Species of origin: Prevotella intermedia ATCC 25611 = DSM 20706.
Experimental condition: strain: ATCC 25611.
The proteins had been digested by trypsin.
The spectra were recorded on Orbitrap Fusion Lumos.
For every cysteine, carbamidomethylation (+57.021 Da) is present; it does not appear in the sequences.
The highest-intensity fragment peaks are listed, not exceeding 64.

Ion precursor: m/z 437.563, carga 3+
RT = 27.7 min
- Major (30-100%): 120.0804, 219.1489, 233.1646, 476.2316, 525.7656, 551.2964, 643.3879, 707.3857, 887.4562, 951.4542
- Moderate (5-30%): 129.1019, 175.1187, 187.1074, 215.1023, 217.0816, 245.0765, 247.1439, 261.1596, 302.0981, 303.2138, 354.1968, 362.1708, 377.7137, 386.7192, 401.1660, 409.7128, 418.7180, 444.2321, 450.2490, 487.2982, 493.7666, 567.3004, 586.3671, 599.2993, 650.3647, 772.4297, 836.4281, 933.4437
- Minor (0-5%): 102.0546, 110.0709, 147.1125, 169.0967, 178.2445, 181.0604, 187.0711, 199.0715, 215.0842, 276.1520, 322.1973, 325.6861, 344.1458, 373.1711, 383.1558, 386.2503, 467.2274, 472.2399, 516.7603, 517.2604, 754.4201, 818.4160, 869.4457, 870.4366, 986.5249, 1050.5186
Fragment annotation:
| m/z | ion |
|---|---|
| 175.1187 | y1 +R |
| 303.2138 | y2 +K |
| 450.2490 | y3 +M[+15.9949] |
| 551.2964 | y4 +T |
| 276.1520 | y4(2+) |
| 650.3647 | y5 +V |
| 325.6861 | y5(2+) |
| 707.3857 | y6 +G |
| 354.1968 | y6(2+) |
| 836.4281 | y7 +E |
| 418.7180 | y7(2+) |
| 951.4542 | y8 +D |
| 476.2316 | y8(2+) |
| 1050.5186 | y9 +V |
| 525.7656 | y9(2+) |
| 599.2993 | y10(2+) +F |
| 261.1596 | b2 +IF |
| 386.2503 | y3-CH4SO |
| 487.2982 | y4-CH4SO |
| 586.3671 | y5-CH4SO |
| 643.3879 | y6-CH4SO |
| 322.1973 | y6-CH4SO(2+) |
| 772.4297 | y7-CH4SO |
| 818.4160 | y7-H2O |
| 386.7192 | y7-CH4SO(2+) |
| 409.7128 | y7-H2O(2+) |
| 887.4562 | y8-CH4SO |
| 933.4437 | y8-H2O |
| 444.2321 | y8-CH4SO(2+) |
| 467.2274 | y8-H2O(2+) |
| 986.5249 | y9-CH4SO |
| 493.7666 | y9-CH4SO(2+) |
| 516.7603 | y9-H2O(2+) |
| 567.3004 | y10-CH4SO(2+) |
| 233.1646 | a2 |
| 187.0711 | EG internal |
| 187.1074 | VD-CO internal |
| 215.1023 | VD internal |
| 217.0816 | DE-CO internal |
| 219.1489 | FV-CO internal |
| 245.0765 | DE internal |
| 247.1439 | FV internal |
| 302.0981 | DEG internal |
| 344.1458 | VDE internal |
| 362.1708 | FVD internal |
| 401.1660 | VDEG internal |
| 102.0546 | imm(E) |
| 120.0804 | imm(F) |
| 517.2604 | y9-H2O(2+) isotope |
Putative peptide: IFVDEGVTM[+15.9949]KR
Conf.: almost certain, 99%
PTMs: oxidation on M9
Monoisotopic mass: 1309.6700 Da
Share of listed intensity explained: 94%
Backbone bonds with an ion: 10 of 10
Protein match: Large ribosomal subunit protein uL22 (rplV, A0A0H5B632)
Protein positions: 93-103
Observed mass: 1309.667 Da